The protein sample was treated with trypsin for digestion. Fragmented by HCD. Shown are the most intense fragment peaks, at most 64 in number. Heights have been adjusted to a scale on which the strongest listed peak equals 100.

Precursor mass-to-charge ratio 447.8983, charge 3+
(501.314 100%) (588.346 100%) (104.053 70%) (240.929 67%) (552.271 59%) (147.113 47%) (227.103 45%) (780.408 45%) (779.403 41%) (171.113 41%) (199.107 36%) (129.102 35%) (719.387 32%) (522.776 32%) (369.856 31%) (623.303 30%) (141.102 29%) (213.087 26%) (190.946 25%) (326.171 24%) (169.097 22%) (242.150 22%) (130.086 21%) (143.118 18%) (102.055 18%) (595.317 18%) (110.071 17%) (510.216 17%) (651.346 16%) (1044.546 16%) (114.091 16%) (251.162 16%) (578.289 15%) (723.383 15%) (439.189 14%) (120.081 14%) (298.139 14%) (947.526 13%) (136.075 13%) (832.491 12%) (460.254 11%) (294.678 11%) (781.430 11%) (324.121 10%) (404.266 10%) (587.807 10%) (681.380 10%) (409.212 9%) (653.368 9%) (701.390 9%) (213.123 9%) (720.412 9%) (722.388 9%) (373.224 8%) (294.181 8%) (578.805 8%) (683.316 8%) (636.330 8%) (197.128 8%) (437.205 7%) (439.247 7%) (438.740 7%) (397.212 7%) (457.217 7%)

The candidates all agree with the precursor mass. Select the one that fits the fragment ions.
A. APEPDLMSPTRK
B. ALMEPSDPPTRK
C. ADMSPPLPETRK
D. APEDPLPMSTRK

APEPDLMSPTRK (A). Ion matches (b and y): 13 for A, 4 for B, 2 for C and 9 for D.

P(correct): 0.99
Fragment ions: 147.113 (y1), 404.266 (y3), 501.314 (y4), 251.162 (y4++), 588.346 (y5), 294.678 (y5++), 719.387 (y6), 1044.546 (y9), 522.776 (y9++), 169.097 (b2), 298.139 (b3), 510.216 (b5), 623.303 (b6), 129.102 (y1-H2O), 130.086 (y1-NH3), 578.289 (y10-H2O++), 141.102 (a2), 171.113 (int PT-CO), 199.107 (int PT), 213.087 (int PD), 227.103 (int PE), 326.171 (int PDL), 102.055 (immonium E), 104.053 (immonium M)